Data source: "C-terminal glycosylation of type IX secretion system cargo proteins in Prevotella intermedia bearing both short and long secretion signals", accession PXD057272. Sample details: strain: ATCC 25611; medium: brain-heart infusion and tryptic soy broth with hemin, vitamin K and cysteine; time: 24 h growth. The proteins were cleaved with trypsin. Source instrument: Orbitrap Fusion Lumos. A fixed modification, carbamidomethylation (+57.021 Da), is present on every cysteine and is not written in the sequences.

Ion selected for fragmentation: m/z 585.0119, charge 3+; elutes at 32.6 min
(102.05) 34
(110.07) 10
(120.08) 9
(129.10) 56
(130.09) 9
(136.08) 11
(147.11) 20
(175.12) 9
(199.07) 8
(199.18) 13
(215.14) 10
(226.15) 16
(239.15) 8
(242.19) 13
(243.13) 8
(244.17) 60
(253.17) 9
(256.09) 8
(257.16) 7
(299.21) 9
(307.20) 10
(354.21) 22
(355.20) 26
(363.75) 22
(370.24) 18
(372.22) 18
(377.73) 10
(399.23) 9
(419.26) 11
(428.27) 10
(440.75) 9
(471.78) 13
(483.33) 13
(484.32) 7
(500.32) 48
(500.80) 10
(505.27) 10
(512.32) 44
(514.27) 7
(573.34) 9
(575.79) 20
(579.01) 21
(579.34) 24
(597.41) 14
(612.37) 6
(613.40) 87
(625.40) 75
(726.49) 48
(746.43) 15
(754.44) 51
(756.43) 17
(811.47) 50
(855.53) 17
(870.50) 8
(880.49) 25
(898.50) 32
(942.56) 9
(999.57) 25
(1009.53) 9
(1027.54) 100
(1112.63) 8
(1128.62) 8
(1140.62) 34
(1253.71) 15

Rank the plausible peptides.
  IRELLEGSELIKQPK (0.99)

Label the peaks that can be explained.
147.11 = y1 +K | 244.17 = y2 +P | 372.22 = y3 +Q | 500.32 = y4 +K | 613.40 = y5 +I | 307.20 = y5^2+ | 726.49 = y6 +L | 363.75 = y6^2+ | 855.53 = y7 +E | 428.27 = y7^2+ | 942.56 = y8 +S | 471.78 = y8^2+ | 1128.62 = y10 +EG | 399.23 = b3 +IRE | 512.32 = b4 +L | 625.40 = b5 +L | 754.44 = b6 +E | 377.73 = b6^2+ | 811.47 = b7 +G | 898.50 = b8 +S | 1027.54 = b9 +E | 514.27 = b9^2+ | 1140.62 = b10 +L | 1253.71 = b11 +I | 129.10 = y1-18 | 130.09 = y1-17 | 226.15 = y2-18 | 354.21 = y3-18 | 355.20 = y3-17 | 419.26 = y7-18^2+ | 253.17 = b2-17 | 880.49 = b8-18 | 440.75 = b8-18^2+ | 1009.53 = b9-18 | 505.27 = b9-18^2+ | 746.43 = b13-18^2+ | 484.32 = a4 | 597.41 = a5 | 870.50 = a8 | 1112.63 = a10 | 579.01 = parent-18^3+ | 579.34 = parent-17^3+ | 215.14 = internal-EL-28 | 242.19 = internal-IK | 243.13 = internal-EL | 257.16 = internal-KQ | 370.24 = internal-IKQ | 483.33 = internal-LIKQ | 102.05 = immonium E

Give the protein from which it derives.
Histidine ammonia-lyase (hutH, A0A2A6EE89), residues 257 to 271 (not unique: other genes encoding it, 2).

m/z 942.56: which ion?
Peak m/z 942.56 -> y8: the last 8 residues (SELIKQPK), charge 1+.